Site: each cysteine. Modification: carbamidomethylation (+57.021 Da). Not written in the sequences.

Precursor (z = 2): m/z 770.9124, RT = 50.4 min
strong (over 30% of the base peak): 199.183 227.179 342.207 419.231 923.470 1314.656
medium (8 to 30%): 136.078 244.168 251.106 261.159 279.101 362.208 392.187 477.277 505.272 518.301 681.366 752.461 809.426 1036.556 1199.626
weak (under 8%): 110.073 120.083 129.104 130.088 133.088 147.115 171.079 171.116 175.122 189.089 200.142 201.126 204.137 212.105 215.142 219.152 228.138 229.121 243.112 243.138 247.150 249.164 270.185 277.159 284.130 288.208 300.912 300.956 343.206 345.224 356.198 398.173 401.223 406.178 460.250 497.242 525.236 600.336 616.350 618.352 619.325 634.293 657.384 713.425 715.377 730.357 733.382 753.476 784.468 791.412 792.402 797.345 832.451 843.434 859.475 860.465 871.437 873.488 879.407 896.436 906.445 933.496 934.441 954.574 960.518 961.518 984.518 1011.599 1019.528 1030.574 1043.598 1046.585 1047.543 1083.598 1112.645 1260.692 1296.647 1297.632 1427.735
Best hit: IIDYLNQYVGTGGK - almost certain
Molecular formula: C70H109N17O22
Calculated mass: 1539.7933 Da
Cleavages seen: 13 of 13
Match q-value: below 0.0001
Observed mass: 1539.810 Da
Annotated peaks: 147.115 [y1], 204.137 [y2], 261.159 [y3], 362.208 [y4], 419.231 [y5], 518.301 [y6], 681.366 [y7], 809.426 [y8], 923.470 [y9], 1036.556 [y10], 1199.626 [y11], 1314.656 [y12], 1427.735 [y13], 227.179 [b2], 342.207 [b3], 505.272 [b4], 618.352 [b5], 860.465 [b7], 129.104 [y1-H2O], 130.088 [y1-NH3], 401.223 [y5-H2O], 791.412 [y8-H2O], 792.402 [y8-NH3], 906.445 [y9-NH3], 1019.528 [y10-NH3], 1296.647 [y12-H2O], 1297.632 [y12-NH3], 715.377 [b6-NH3], 843.434 [b7-NH3], 199.183 [a2], 477.277 [a4], 200.142 [internal-LN-CO], 201.126 [internal-ID-CO], 228.138 [internal-LN], 229.121 [internal-ID], 243.112 [internal-NQ], 249.164 [internal-YL-CO], 251.106 [internal-DY-CO], 277.159 [internal-YL], 279.101 [internal-DY], 356.198 [internal-LNQ], 392.187 [internal-IDY], 406.178 [internal-NQY], 136.078 [immonium Y]
Probable second peptide in the scan: VAVVGAGITGVPGVTSR/2 at m/z 770.46, with 171.116 [b2], 175.122 [y1], 270.185 [b3], 616.350 [y6], 873.488 [y9], 1043.598 [y11]

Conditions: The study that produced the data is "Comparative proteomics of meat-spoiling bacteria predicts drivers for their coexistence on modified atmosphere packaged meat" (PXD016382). Sample details: material: bacterial cells; medium: meat simulation medium; time: exponential growth phase. The digesting enzyme was trypsin. Recorded with HCD fragmentation (instrument: Q Exactive HF-X).